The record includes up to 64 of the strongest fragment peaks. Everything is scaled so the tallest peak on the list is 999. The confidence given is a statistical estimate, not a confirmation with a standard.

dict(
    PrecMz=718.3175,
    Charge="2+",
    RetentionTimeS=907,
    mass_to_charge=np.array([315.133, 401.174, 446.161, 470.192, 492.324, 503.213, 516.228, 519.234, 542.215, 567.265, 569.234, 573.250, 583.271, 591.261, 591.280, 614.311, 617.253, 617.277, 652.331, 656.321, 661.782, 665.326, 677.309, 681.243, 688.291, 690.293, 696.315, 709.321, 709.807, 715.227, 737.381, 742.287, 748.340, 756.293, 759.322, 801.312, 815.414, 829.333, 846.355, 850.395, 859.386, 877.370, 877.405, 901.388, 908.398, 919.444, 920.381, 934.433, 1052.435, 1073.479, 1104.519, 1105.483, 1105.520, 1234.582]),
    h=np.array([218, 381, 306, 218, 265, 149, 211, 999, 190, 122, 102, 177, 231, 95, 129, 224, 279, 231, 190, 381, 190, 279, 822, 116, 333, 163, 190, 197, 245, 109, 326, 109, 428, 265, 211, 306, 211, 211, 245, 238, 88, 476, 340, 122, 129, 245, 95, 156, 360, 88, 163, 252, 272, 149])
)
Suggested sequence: AMENLEASADEQK 0.99
Chemical formula: C57H94N16O25S
Bond coverage: 8 of 12
Precursor neutral mass: 1434.620 Da
Termini: one end was not made by the enzyme
Order taken from the database: A1-M2, D10-K13
Ion assignments: 519.234 -> y4, 677.309 -> y6, 748.340 -> y7, 877.370 -> y8, 1104.519 -> y10, 617.277 -> y11^2+, 446.161 -> b4, 688.291 -> b6, 759.322 -> b7, 846.355 -> b8, 573.250 -> y5-17, 859.386 -> y8-18, 542.215 -> b5-17, 742.287 -> b7-17, 829.333 -> b8-17, 709.321 -> parent-18^2+, 709.807 -> parent-17^2+

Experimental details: Enzyme: trypsin.